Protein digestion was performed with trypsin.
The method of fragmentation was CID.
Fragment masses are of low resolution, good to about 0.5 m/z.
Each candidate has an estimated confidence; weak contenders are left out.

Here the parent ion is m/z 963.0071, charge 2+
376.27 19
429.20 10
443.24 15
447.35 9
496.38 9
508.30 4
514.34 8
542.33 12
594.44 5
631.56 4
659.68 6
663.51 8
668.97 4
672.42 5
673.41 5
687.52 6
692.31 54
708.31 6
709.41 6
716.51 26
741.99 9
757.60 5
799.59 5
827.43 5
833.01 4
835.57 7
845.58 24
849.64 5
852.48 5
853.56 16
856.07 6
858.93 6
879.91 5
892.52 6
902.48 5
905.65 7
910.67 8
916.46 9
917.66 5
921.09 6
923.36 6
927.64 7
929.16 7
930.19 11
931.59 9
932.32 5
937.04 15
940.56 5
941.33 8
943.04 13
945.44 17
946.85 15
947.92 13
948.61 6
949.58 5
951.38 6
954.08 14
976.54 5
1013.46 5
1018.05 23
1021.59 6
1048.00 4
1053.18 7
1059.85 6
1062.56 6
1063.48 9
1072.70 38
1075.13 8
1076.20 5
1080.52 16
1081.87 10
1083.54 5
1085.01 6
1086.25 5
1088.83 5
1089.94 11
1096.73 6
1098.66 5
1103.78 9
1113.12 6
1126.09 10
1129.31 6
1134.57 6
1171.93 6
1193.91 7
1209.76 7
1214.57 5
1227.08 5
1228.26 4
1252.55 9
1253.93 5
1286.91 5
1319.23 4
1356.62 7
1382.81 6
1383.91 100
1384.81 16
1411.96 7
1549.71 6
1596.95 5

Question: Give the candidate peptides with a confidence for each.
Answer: VDIDVPDVNIEGPDAK[+229.1629]
P(correct): 0.99
Alternatives: -

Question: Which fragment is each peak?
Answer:
376.27  y1
443.24  b4
447.35  y2
514.34  a5
542.33  b5
692.31  y11^2
716.51  y5
741.99  y12^2
835.57  b8-H2O
845.58  y6
853.56  b8
856.07  y14^2
954.08  parent-H2O^2
1062.56  b10-H2O
1072.70  y8
1080.52  b10
1209.76  b11
1286.91  y10
1383.91  y11
1384.81  y11 M+1

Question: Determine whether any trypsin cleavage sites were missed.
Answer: None were missed.

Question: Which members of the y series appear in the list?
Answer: y1, y2, y5, y6, y8, y10, y11, y12 and y14.

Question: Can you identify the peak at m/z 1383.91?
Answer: Identity of m/z 1383.91: y11 - the last 11 residues (PDVNIEGPDAK), charge 1+.

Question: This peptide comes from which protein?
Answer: AHNAK nucleoprotein (Ahnak, E9Q616), residues 1287 to 1302.